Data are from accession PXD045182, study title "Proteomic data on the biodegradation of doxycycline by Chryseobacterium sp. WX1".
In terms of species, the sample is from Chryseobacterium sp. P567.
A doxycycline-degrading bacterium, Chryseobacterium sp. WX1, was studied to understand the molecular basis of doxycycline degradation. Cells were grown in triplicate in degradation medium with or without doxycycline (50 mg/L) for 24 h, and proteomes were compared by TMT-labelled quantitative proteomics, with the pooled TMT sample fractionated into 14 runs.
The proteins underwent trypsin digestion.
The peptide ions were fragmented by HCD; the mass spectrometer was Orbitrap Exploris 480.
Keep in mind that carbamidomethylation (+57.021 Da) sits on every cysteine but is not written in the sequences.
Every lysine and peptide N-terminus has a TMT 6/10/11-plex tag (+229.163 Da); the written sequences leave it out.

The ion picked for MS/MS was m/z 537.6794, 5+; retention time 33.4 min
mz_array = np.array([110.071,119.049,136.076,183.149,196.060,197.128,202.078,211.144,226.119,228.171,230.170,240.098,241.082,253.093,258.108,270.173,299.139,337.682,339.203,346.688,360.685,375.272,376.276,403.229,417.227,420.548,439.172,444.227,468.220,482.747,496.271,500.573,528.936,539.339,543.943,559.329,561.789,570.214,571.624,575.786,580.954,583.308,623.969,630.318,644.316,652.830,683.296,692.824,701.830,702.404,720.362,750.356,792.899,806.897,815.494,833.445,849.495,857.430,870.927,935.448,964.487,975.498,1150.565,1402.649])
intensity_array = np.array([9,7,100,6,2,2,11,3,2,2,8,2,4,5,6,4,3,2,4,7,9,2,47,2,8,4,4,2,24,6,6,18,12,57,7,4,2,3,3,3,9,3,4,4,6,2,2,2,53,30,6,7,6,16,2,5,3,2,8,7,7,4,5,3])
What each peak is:
- 376.276: y1
- 539.339: y2
- 270.173: y2^2+
- 702.404: y3
- 815.494: y4
- 496.271: b2
- 583.308: b3
- 720.362: b4
- 360.685: b4^2+
- 833.445: b5
- 417.227: b5^2+
- 964.487: b6
- 482.747: b6^2+
- 1150.565: b7
- 575.786: b7^2+
- 644.316: b8^2+
- 1402.649: b9
- 701.830: b9^2+
- 468.220: b9^3+
- 750.356: b10^2+
- 500.573: b10^3+
- 806.897: b11^2+
- 870.927: b12^2+
- 580.954: b12^3+
- 935.448: b13^2+
- 623.969: b13^3+
- 692.824: b9-18^2+
- 183.149: PL-28 internal
- 211.144: PL internal
- 240.098: QE-18 internal
- 253.093: HD internal
- 258.108: QE internal
- 339.203: PLQ internal
- 439.172: WHD internal
- 570.214: MWHD internal
- 110.071: imm H
- 136.076: imm Y
- 230.170: intact tag
Candidate sequences: {"HESHLMWHDPLQEIYYK": "very strong, 99%"}
Mods: only the fixed ones | Calculated monoisotopic mass: 2683.3623 Da | Observed mass: 2683.361 Da